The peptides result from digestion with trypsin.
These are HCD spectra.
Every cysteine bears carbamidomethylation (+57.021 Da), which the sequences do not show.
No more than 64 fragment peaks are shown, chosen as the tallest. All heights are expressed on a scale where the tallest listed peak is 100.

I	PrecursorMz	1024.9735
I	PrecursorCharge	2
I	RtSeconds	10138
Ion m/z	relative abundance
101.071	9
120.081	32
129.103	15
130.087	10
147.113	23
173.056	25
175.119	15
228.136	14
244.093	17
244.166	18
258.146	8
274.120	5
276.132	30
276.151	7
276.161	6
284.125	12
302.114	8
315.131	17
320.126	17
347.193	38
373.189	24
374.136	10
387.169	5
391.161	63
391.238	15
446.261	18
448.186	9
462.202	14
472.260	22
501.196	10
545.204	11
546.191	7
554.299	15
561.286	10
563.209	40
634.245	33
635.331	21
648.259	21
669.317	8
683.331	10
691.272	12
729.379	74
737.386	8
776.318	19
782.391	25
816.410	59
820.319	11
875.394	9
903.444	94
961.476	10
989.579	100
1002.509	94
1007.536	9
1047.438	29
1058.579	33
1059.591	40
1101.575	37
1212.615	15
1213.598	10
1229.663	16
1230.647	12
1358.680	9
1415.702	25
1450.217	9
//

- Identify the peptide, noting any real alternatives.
  1) [Carbamyl]-EFQDAGEQVVSSPADVAEK (firm)

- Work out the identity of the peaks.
  101.071: Imm-Q, 120.081: Imm-F, 129.103: y1-H2O+, 130.087: y1-NH3+, 147.113: y1+, 173.056: b1+, 228.136: int QV, 244.093: int QD, 258.146: y2-H2O+, 276.132: int FQ, 276.151: y2+, 284.125: int PAD, 302.114: b2-H2O+, 315.131: int QDA, 320.126: b2+, 347.193: y3+, 391.161: int FQD, 446.261: y4+, 448.186: b3+, 462.202: int FQDA, 545.204: b4-H2O+, 546.191: b4-NH3+, 561.286: y5+, 563.209: b4+, 634.245: b5+, 691.272: b6+, 729.379: y7+, 816.410: y8+, 820.319: b7+, 903.444: y9+, 1002.509: y10+, 1047.438: b9+, 1101.575: y11+, 1212.615: y12-NH3+, 1358.680: y13+, 1415.702: y14+

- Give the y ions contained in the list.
  y1, y2, y3, y4, y5, y7, y8, y9, y10, y11, y13 and y14.

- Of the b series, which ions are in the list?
  b1, b2, b3, b4, b5, b6, b7 and b9.

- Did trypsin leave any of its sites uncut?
  No, none.